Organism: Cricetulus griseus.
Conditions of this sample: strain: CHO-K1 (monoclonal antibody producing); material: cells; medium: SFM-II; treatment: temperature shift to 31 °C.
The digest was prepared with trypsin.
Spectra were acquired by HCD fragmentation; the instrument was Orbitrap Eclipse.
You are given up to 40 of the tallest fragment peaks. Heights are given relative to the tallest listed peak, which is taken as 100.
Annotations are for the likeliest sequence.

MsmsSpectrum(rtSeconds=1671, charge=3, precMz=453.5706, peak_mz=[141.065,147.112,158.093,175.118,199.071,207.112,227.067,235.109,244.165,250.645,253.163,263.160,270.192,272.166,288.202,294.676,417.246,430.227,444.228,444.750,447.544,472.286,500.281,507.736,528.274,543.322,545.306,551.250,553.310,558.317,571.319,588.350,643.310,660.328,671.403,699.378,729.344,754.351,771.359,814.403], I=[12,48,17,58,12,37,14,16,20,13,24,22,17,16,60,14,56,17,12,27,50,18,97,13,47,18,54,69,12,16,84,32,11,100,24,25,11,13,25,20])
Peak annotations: 158.093 [y1-NH3], 175.118 [y1], 250.645 [b4²⁺], 253.163 [b2-NH3], 270.192 [b2], 288.202 [y2], 417.246 [y3], 472.286 [a4], 500.281 [b4], 528.274 [y4-NH3], 543.322 [a5], 545.306 [y4], 553.310 [b5-H2O], 571.319 [b5], 643.310 [y5-NH3], 660.328 [y5], 699.378 [b6], 771.359 [y6-NH3], 814.403 [b7]
Possible sequences: {"LRTEAQDQELR": "99%"}
Mods: none
Formula: C55H95N19O21
Calculated monoisotopic mass: 1357.6950 Da
Explained intensity: 61%
Backbone bonds with an ion: 8 of 10
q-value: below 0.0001
Measured neutral mass: 1357.690 Da